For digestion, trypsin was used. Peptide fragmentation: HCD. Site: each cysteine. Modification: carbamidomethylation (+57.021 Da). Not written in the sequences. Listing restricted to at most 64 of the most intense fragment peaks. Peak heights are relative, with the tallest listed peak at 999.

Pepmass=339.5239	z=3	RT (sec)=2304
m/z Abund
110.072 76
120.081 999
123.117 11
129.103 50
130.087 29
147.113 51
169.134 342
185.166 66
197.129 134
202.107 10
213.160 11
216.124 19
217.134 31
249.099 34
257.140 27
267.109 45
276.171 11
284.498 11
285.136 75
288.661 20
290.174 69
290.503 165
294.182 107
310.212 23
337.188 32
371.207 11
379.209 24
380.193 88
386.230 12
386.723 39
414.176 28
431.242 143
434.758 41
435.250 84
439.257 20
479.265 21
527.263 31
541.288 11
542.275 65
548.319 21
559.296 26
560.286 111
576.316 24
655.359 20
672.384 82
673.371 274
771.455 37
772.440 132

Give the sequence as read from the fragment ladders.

Since the precursor at m/z 339.5239 has charge 3+, its neutral mass is 1015.550 Da.

Start at 19.018 (water plus a proton) and follow the y series from the C-terminus:
y1 147.113: +128.095 = K
y2 294.182: +147.069 = F
y3 431.242: +137.060 = H
y4 560.286: +129.044 = a mass that would fit E
y5 673.371: +113.085 = L/I
y6 772.440: +99.069 = V
Whole peptide (MH+) minus the last y ion: 244.12 = a mass that would fit F + P, or L/I + M

These singly charged ions give only part of the sequence: [gap 244.12]VL[gap 129.044]HFK. Any L could be I.

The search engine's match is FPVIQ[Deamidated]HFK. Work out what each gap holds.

244.12 Da is FP, whose residues add up to 244.121.
129.044 Da is Q[Deamidated], whose residues add up to 129.043.
Peptide mass: 1015.549 Da (calculated).

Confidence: 99%
Labelled peaks: imm. H at 110.07; imm. F at 120.08; y1-H2O at 129.10; y1-NH3 at 130.09; y1 at 147.11; int. PV-CO at 169.13; int. VI-CO at 185.17; int. PV at 197.13; int. VI at 213.16; y3^2 at 216.12; a2 at 217.13; int. HF-CO at 257.14; int. Q[Deamidated]H at 267.11; y2-H2O at 276.17; int. HF at 285.14; y7^3 at 290.50; y2 at 294.18; int. PVI at 310.21; y5^2 at 337.19; int. IQ[Deamidated]H at 380.19; y6^2 at 386.72; int. Q[Deamidated]HF at 414.18; y3 at 431.24; y7^2 at 435.25; int. PVIQ[Deamidated] at 439.26; int. VIQ[Deamidated]H at 479.27; int. IQ[Deamidated]HF at 527.26; y4-H2O at 542.28; y4 at 560.29; int. PVIQ[Deamidated]H at 576.32; y5 at 673.37; y6 at 772.44